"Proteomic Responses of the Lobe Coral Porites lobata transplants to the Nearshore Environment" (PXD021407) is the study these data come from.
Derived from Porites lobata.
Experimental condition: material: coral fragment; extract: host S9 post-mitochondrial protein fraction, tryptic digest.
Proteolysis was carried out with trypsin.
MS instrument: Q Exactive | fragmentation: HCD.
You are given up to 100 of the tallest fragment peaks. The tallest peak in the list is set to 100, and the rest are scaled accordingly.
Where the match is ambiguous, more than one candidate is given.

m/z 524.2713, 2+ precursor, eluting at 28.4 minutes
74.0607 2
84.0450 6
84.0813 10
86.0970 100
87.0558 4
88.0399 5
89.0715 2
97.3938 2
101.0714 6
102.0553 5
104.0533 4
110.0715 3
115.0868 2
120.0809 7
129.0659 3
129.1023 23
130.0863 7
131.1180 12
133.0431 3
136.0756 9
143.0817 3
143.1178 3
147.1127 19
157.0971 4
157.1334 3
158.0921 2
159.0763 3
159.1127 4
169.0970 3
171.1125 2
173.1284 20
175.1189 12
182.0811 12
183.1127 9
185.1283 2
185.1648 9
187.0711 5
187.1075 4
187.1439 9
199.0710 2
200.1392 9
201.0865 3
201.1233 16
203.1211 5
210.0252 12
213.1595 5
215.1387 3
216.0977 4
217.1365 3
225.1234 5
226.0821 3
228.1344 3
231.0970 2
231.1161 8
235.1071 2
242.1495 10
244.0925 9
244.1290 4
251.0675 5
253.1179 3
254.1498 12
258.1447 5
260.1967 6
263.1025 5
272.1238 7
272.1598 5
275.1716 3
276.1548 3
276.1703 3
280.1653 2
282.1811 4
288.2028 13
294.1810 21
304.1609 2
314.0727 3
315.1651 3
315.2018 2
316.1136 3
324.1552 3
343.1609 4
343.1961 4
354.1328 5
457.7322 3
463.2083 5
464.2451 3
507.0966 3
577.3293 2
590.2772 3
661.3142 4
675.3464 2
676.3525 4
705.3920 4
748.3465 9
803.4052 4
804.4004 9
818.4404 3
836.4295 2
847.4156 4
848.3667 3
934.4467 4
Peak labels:
147.1127,y1
275.1716,y2
590.2772,y5
661.3142,y6
748.3465,y7
847.4156,y8
934.4467,y9
201.1233,b2
129.1023,y1-H2O
130.0863,y1-NH3
258.1447,y2-NH3
183.1127,b2-H2O
282.1811,b3-H2O
173.1284,a2
272.1238,AAE internal
316.1136,AED internal
84.0450,imm E-H2O
84.0813,imm K-NH3
86.0970,imm L/I
88.0399,imm D
101.0714,imm Q
102.0553,imm E
Suggested sequence: ISVSAAEDQK
Estimated confidence: 0.99
Runners-up: none in contention
Modifications: none
Formula: C43H74N12O18
Calculated mass: 1046.5244 Da
Bonds covered: 7 of 9
Protein: CD109 antigen (PLOB_00034478, A0ABN8P4Q8)
Location: 206-215
Neutral mass: 1046.528 Da